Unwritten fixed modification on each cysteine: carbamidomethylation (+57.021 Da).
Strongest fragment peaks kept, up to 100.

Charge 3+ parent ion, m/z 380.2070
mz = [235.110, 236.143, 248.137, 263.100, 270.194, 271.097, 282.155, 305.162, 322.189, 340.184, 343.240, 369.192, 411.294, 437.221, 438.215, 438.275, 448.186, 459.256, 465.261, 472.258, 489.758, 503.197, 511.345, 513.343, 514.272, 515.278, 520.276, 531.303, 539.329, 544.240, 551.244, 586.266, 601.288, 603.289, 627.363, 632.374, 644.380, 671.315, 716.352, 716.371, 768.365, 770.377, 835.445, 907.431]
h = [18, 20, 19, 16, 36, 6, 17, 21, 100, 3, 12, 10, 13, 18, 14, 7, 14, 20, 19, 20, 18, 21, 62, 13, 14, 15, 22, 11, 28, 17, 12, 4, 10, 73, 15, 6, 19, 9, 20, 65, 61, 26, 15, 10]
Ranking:
- TLRPAYDFR (99%)
Chemical formula: C52H79N15O14; Theoretical neutral mass: 1137.5931 Da; Error: +5.3 ppm; Matched intensity: 27%; Backbone bonds with an ion: 5 of 8; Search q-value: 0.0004; Observed mass: 1137.599 Da; Order not fixed by the main ion series: T1-R3, F8-R9
Identified fragments:
305.162 → y2-17
322.189 → y2
343.240 → a3
437.221 → y3
539.329 → b5
671.315 → y5
768.365 → y6
907.431 → y7-17

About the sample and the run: This one is from Flavobacterium johnsoniae. The sample: medium: CYE medium. The proteins were cleaved with trypsin. Acquired on timsTOF Pro.